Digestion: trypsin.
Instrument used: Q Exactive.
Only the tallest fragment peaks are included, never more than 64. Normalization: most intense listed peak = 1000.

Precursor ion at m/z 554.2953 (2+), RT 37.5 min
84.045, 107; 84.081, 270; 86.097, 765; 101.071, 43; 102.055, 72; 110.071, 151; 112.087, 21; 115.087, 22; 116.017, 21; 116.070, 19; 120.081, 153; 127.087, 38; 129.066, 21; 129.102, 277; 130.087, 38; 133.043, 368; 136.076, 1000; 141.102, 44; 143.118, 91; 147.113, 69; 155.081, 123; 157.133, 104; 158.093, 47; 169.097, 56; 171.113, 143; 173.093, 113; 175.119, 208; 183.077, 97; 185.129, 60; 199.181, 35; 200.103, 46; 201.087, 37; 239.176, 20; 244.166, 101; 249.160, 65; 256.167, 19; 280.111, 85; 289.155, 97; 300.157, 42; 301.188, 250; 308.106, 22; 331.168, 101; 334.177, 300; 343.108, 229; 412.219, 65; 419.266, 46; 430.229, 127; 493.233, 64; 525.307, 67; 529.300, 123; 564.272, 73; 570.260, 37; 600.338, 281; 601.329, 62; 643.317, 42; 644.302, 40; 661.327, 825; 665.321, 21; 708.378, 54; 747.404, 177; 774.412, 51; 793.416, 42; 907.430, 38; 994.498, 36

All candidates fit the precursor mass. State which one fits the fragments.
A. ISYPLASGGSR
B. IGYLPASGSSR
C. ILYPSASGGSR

Answer: B, IGYLPASGSSR.

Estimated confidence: 99%
Marked peaks: L/I immonium 86.097, R-NH3 immonium 112.087, Y immonium 136.076, internal-PA-CO 141.102, a2+ 143.118, y1-NH3+ 158.093, internal-PA 169.097, b2+ 171.113, y1+ 175.119, y7++ 331.168, b3+ 334.177, y5+ 493.233, y6+ 564.272, y7-H2O+ 643.317, y7-NH3+ 644.302, y7+ 661.327, y8+ 774.412, y10+ 994.498
Looks chimeric with: EAC(+57.02)FAVEGPK (2+, m/z 554.26): y1+ 147.113, b2+ 201.087, y2+ 244.166, y3+ 301.188, y4+ 430.229, y5+ 529.300, y6+ 600.338, y7+ 747.404, y8+ 907.430